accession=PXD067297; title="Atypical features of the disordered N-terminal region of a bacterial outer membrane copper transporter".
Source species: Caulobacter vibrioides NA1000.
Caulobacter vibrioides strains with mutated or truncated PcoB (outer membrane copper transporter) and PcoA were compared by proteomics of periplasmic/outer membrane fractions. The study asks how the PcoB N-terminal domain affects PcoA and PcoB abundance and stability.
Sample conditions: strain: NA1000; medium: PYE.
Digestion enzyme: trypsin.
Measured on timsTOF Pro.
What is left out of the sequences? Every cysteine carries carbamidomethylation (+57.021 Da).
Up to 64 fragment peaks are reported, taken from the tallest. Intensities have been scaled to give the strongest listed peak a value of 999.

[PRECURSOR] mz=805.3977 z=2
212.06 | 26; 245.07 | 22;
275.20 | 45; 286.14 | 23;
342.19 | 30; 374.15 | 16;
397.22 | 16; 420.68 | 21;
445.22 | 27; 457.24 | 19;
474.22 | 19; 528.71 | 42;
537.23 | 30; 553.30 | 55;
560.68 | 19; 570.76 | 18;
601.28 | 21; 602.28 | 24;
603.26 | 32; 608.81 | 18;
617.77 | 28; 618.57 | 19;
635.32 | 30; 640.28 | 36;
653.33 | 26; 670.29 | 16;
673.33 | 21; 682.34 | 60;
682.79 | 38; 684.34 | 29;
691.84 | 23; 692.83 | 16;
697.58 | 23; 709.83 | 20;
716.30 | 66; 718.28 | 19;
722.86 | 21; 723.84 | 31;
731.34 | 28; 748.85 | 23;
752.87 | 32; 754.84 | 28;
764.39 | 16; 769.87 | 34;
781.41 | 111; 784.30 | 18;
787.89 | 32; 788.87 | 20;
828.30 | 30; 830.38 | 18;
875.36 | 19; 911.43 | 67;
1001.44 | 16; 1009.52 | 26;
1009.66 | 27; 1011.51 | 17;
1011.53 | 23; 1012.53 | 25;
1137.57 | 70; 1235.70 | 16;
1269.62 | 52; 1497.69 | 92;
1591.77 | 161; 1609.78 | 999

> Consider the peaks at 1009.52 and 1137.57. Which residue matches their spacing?
Taking the difference yields 128.05, in agreement with glutamine (Q), residue mass 128.06.

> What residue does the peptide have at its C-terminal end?
That is lysine (K).

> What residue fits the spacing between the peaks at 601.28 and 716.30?
Delta = 115.02; match: aspartate (D) (residue mass 115.03).

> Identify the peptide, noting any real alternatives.
LNNMQDLVEDYKK, confident, 99%

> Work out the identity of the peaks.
{"275.20": "y2+", "374.15": "int(NMQ)", "553.30": "y4+", "601.28": "b5+", "682.34": "y5+", "691.84": "y11++", "716.30": "b6+", "723.84": "b12-NH3++", "748.85": "y12++", "764.39": "y6-NH3+", "781.41": "y6+", "911.43": "b8-NH3+", "1009.52": "y8+", "1137.57": "y9+", "1609.78": "precursor+"}

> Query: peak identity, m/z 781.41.
The identity of the m/z 781.41 peak is y6+: the last 6 residues (VEDYKK), charge 1+.

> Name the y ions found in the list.
y2, y4, y5, y6, y8, y9, y11 and y12.

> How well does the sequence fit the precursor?
Using the theoretical m/z of 805.3982, one obtains an error of -0.6 ppm.

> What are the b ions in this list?
b5 and b6.